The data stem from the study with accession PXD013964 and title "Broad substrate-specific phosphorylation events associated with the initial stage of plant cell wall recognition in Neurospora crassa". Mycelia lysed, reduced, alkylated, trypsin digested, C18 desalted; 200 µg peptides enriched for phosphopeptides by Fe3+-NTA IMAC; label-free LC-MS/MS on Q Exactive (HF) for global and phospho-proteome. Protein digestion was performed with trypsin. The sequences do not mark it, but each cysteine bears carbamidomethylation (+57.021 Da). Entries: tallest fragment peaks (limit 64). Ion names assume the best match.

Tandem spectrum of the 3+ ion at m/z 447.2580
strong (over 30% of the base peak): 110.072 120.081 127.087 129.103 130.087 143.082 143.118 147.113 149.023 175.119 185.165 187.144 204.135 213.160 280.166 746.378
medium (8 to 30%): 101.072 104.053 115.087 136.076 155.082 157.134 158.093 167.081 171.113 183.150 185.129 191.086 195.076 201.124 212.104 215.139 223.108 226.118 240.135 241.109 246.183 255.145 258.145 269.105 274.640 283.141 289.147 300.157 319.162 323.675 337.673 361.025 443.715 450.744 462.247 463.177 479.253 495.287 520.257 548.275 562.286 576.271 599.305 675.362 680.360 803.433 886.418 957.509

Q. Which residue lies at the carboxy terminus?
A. Lysine (K).

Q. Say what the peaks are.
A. {"129.103": "y1-18", "130.087": "y1-17", "147.113": "y1", "185.165": "a2", "204.135": "y2", "212.104": "internal GPG", "213.160": "b2", "226.118": "internal PGA", "283.141": "internal GPGA", "300.157": "internal ALD", "319.162": "y3", "450.744": "y9(2+)", "479.253": "y10(2+)", "562.286": "y5", "675.362": "y6", "803.433": "y8", "957.509": "y10"}

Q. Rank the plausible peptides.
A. VLAVGPGALDKDGK (prob. 99%)